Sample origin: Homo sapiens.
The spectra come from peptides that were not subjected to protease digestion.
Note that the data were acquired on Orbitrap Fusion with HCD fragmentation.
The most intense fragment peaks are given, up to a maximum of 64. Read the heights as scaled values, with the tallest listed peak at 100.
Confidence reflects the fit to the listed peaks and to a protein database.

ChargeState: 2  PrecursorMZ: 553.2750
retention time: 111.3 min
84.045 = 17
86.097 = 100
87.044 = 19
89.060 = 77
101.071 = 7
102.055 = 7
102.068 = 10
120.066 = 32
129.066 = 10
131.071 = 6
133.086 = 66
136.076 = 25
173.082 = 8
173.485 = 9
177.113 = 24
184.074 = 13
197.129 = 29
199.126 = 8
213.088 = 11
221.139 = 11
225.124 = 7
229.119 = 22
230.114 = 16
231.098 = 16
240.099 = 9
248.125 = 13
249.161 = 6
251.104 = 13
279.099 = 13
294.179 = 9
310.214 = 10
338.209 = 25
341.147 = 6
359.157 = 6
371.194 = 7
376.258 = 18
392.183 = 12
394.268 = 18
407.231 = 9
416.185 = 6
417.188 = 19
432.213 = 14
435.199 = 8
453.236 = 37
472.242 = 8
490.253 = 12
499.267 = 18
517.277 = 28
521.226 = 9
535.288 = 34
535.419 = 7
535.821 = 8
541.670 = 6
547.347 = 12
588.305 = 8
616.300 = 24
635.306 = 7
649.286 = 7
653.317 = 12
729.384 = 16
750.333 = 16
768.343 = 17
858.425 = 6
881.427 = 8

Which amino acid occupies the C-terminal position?
T (threonine).

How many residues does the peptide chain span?
It has 9 residues.

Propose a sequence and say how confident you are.
1) (pyro)-QIIDYLEQT 99%

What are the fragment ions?
84.045 [a1], 86.097 [imm L/I], 101.071 [imm Q], 102.055 [y1-H2O], 120.066 [y1], 136.076 [imm Y], 197.129 [a2], 225.124 [b2], 229.119 [int ID], 230.114 [y2-H2O], 231.098 [y2-NH3], 248.125 [y2], 251.104 [int DY-CO], 279.099 [int DY], 310.214 [a3], 338.209 [b3], 359.157 [y3-H2O], 371.194 [int LEQ], 392.183 [int IDY], 453.236 [b4], 472.242 [y4-H2O], 490.253 [y4], 521.226 [int DYLE], 588.305 [a5], 616.300 [b5], 635.306 [y5-H2O], 653.317 [y5], 729.384 [b6], 750.333 [y6-H2O], 768.343 [y6], 858.425 [b7], 881.427 [y7]

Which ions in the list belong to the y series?
y1, y2, y4, y5, y6 and y7.

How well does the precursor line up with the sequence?
Against the calculated m/z of 553.2742, the error is +1.4 ppm.

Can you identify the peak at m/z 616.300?
The peak at m/z 616.300 comes from b5, that is, the first 5 residues (QIIDY), charge 1+.